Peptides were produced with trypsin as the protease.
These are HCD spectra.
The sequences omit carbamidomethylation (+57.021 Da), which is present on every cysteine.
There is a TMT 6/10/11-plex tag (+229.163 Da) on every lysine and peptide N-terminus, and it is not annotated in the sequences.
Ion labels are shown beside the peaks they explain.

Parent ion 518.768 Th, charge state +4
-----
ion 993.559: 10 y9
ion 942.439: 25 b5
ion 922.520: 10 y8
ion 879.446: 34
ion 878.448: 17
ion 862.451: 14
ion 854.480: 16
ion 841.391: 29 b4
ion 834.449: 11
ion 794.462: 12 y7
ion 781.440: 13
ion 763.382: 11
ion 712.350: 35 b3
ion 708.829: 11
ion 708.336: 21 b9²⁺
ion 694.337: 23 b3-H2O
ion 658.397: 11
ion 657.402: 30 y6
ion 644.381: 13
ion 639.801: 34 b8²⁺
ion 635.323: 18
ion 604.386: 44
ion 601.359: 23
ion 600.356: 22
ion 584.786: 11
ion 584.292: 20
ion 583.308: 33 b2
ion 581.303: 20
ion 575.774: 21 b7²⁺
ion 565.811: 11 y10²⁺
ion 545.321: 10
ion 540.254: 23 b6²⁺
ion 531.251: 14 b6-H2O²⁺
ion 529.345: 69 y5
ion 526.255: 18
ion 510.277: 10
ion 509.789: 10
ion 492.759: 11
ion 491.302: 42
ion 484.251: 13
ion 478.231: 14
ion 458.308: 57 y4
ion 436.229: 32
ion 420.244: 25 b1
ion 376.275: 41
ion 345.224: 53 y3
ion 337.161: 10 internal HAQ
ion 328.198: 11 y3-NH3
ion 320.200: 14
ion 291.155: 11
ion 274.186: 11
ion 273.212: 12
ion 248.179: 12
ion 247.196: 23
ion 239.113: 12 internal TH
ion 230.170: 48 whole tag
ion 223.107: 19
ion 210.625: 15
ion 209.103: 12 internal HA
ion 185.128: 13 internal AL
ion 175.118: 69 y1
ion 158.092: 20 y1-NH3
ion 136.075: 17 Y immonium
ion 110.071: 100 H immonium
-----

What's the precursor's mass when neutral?
Taking the proton mass 1.00728 off the m/z and then multiplying by 4 gives 2071.043 Da.

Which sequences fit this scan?
* W(kyn)YEETHAQHQALGIR, highly likely, 90%

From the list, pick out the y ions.
y1, y3, y4, y5, y6, y7, y8, y9 and y10.

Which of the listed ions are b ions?
b1, b2, b3, b4, b5, b6, b7, b8 and b9.

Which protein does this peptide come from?
Microtubule-associated protein 1S (Map1s, Q8C052, Mus musculus), residues 937 to 951.

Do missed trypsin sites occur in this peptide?
Count: 0.